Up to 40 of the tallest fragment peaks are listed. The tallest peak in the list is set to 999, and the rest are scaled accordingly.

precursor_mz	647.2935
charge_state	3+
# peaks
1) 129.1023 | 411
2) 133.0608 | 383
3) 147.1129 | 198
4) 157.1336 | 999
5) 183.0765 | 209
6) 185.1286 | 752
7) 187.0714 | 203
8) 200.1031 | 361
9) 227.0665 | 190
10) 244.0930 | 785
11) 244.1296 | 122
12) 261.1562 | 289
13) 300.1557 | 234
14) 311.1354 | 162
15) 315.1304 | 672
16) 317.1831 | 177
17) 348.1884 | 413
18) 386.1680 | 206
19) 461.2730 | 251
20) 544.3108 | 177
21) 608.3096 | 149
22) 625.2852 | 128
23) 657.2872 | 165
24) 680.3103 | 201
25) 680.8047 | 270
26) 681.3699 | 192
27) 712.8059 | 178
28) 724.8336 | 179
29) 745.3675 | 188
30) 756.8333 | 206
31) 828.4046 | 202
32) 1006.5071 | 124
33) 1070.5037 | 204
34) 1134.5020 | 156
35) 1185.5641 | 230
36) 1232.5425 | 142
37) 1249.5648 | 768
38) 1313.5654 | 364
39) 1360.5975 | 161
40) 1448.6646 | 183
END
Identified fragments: -
Rank 1: no peptide assigned
Precursor neutral mass: 1938.859 Da

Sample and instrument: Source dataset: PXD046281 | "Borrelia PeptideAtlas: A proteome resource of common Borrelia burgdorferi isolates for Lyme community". Source species: Borreliella burgdorferi. Recorded for this sample: run type: fraction series; strain: B31-5A4; extract: total proteome, high pH reversed-phase fractionation; fraction: fraction 1.